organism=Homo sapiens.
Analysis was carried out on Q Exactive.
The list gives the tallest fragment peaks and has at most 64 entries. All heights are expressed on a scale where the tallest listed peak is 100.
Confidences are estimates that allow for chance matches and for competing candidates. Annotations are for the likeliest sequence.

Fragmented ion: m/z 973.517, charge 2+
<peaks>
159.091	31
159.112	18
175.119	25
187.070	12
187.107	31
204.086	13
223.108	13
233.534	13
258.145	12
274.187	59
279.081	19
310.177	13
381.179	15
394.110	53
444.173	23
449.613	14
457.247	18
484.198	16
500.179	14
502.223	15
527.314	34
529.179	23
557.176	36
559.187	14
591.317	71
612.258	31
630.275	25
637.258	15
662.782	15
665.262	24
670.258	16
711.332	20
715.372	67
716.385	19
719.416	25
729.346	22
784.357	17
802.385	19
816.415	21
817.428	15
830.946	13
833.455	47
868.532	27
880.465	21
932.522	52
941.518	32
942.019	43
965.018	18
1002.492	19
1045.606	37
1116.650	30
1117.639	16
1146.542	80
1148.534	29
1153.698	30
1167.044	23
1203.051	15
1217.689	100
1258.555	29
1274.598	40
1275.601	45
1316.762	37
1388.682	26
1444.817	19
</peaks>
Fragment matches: y3 (381.179) | y5 (591.317) | y6 (719.416) | y7 (833.455) | y8 (932.522) | y9 (1045.606) | y10 (1116.650) | y11 (1217.689) | y12 (1316.762) | y13 (1444.817) | y16^2+ (880.465) | b2 (187.107) | b3 (258.145) | b6 (630.275) | b7 (729.346) | y5-64 (527.314) | y8-64 (868.532) | y11-64 (1153.698) | b5-18 (484.198) | b6-18 (612.258) | b7-18 (711.332) | a2 (159.112) | precursor-64^2+ (941.518) | internal ADEQ (444.173) | precursor-64^2+ M+1 (942.019) | y10 M+1 (1117.639)
Top hit: SVADEQVTAIVNKPLM(ox)SK (secure, 99%)
Formula: C83H144N22O29S | Share of listed intensity explained: 47% | Bonds covered: 12 of 17 | Protein: Junctophilin-1 (JPH1, Q9HDC5) | Location: 500-517 | Observed mass: 1945.019 Da